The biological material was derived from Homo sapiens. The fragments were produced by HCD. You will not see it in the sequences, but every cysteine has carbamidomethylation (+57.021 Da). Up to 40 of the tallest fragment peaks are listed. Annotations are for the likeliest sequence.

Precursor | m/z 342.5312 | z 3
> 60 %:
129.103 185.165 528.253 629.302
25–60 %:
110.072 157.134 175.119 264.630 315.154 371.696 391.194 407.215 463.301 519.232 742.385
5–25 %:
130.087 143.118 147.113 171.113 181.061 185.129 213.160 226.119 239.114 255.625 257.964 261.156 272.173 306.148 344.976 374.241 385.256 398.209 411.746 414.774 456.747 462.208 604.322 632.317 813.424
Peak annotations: 629.302 = y(5), 528.253 = y(4), 185.165 = a(2), 391.194 = y(3), 315.154 = y(5)++, 407.215 = y(7)++, 264.630 = y(4)++, 157.134 = int(AL-CO), 110.072 = Imm-H, 742.385 = y(6), 371.696 = y(6)++, 175.119 = y(1), 185.129 = int(AL), 398.209 = y(7)-H2O++, 171.113 = int(VA), 306.148 = y(5)-H2O++, 213.160 = b(2), 143.118 = int(VA-CO), 456.747 = y(8)++, 813.424 = y(7), 239.114 = int(TH), 255.625 = y(4)-H2O++
Best match: IVALTHSER
ID confidence: 0.99
Other possibilities: -
Chemical formula: C44H76N14O14; Calculated monoisotopic mass: 1024.5665 Da; Error: +5.1 ppm; Bonds covered: 7 of 8; Source protein: Rho guanine nucleotide exchange factor 16 (ARHGEF16, Q5VV41); Position in protein: 612-620; Residues whose order the peaks leave open: S7-E8